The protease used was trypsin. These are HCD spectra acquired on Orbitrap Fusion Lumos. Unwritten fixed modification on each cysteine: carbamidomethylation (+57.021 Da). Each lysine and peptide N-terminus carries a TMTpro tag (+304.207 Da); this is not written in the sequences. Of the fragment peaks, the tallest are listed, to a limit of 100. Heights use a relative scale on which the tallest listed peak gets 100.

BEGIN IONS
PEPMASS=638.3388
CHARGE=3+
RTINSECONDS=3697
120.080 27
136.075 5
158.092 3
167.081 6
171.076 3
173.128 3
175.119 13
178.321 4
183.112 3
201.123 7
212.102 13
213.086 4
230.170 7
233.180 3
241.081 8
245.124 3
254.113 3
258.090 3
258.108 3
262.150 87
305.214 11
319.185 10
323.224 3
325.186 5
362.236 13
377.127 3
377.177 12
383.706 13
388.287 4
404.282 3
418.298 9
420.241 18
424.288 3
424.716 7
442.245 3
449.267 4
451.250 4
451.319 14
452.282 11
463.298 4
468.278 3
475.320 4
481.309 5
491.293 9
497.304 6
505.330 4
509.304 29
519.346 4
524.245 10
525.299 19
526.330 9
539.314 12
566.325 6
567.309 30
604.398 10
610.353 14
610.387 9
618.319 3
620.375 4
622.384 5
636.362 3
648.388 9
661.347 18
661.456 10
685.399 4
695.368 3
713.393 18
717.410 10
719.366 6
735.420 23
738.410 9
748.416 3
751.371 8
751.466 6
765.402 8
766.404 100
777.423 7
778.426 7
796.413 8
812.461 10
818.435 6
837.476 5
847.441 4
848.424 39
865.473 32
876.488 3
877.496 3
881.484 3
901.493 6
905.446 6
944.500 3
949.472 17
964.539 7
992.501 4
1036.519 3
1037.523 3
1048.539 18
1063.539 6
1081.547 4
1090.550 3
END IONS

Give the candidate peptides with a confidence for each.
GFQEVVTPNIFN(+0.98)SR
Estimated confidence: 0.99

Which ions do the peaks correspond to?
F immonium at 120.080, y1-17 at 158.092, int VT-28 at 173.128, y1 at 175.119, int VT-18 at 183.112, int VT at 201.123, int PN at 212.102, y2-17 at 245.124, y4-17^2 at 254.113, int QE at 258.108, y2 at 262.150, cleaved tag at 305.214, int PNI at 325.186, b1 at 362.236, y3 at 377.177, y7^2 at 424.716, a2 at 481.309, b2-18 at 491.293, b2 at 509.304, y4 at 524.245, a4 at 738.410, y6 at 751.371, b4 at 766.404, a5 at 837.476, y7 at 848.424, b5 at 865.473, y8 at 949.472, b6 at 964.539, y9 at 1048.539

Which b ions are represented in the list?
b1, b2, b4, b5 and b6.

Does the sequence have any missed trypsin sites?
No.

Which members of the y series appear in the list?
y1, y2, y3, y4, y6, y7, y8 and y9.

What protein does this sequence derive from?
Threonine--tRNA ligase 1, cytoplasmic (TARS1, P26639), residues 368 to 381.